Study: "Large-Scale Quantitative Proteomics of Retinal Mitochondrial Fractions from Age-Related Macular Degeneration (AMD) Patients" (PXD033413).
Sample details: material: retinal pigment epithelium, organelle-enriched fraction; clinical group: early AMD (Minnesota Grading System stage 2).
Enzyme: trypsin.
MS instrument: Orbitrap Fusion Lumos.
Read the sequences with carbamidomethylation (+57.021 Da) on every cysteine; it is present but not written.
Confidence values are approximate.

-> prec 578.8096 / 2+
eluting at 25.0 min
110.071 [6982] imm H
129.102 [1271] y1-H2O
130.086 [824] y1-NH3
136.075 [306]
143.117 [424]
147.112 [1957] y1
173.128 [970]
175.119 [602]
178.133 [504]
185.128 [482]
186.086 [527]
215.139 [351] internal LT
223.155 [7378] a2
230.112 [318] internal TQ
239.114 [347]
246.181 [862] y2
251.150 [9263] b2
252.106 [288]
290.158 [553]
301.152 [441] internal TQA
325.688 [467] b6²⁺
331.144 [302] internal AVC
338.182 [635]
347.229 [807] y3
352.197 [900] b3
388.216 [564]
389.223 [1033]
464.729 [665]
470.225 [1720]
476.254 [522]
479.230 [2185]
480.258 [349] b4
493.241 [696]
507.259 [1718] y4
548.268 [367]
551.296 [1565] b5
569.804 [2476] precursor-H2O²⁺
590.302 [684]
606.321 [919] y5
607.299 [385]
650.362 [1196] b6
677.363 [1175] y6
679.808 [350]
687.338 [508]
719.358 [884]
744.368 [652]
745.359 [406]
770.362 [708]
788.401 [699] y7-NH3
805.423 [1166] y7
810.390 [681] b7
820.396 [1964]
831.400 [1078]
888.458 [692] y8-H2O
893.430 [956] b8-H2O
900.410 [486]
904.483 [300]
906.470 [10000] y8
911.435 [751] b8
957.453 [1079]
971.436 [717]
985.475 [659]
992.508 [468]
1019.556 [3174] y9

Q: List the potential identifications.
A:
#1 HLTQAVCTVK (near certain, 99%)

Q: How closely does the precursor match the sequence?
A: Using the theoretical m/z of 578.8108, one obtains an error of -2.1 ppm.

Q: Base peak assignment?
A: m/z 906.470 is labelled y8, which refers to the last 8 residues (TQAVCTVK), charge 1+.

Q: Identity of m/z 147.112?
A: m/z 147.112, ion y1, the last residue (K), charge 1+.

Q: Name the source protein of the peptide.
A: Oxysterol-binding protein-related protein 1 (OSBPL1A, Q9BXW6), residues 283 to 292.